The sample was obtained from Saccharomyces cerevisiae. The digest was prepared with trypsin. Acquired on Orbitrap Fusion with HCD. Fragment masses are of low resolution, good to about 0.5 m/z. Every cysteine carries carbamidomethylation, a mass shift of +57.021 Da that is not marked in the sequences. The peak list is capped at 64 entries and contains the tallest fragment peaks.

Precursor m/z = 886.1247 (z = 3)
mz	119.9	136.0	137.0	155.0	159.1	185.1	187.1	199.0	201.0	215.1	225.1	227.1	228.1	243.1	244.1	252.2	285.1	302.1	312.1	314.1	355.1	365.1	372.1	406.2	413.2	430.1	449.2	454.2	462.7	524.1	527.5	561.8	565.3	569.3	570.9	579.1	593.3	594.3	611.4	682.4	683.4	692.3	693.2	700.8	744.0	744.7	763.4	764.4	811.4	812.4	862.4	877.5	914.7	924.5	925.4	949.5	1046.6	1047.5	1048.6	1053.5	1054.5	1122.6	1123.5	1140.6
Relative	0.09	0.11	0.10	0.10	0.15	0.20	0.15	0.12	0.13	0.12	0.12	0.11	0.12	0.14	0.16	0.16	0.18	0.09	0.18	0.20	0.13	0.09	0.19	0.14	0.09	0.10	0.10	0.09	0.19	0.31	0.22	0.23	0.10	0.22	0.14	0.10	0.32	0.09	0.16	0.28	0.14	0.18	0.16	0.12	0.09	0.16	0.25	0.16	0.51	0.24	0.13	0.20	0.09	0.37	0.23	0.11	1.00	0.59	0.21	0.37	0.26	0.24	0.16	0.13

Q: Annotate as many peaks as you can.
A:
mz,ion
155.0,y1 +K(+8.01)
302.1,y2 +F
449.2,y3 +F
225.1,y3++
593.3,y5 +GS
692.3,y6 +V
763.4,y7 +A
862.4,y8 +V
949.5,y9 +S
1046.6,y10 +P
524.1,y10++
569.3,b5
682.4,b6 +I
811.4,b7 +E
406.2,b7++
924.5,b8 +I
462.7,b8++
1053.5,b9 +E
527.5,b9++
1140.6,b10 +S
570.9,b10++
1122.6,b10-H2O
285.1,y2-NH3 or b5++
119.9,imm F
594.3,y5 isotope
683.4,b6 isotope
764.4,y7 isotope
812.4,b7 isotope
925.4,b8 isotope
1047.5,y10 isotope
1054.5,b9 isotope

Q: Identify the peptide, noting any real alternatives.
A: R(+10.01)SVSEIEIESVQDQPSVAVGSFFK(+8.01) (99%)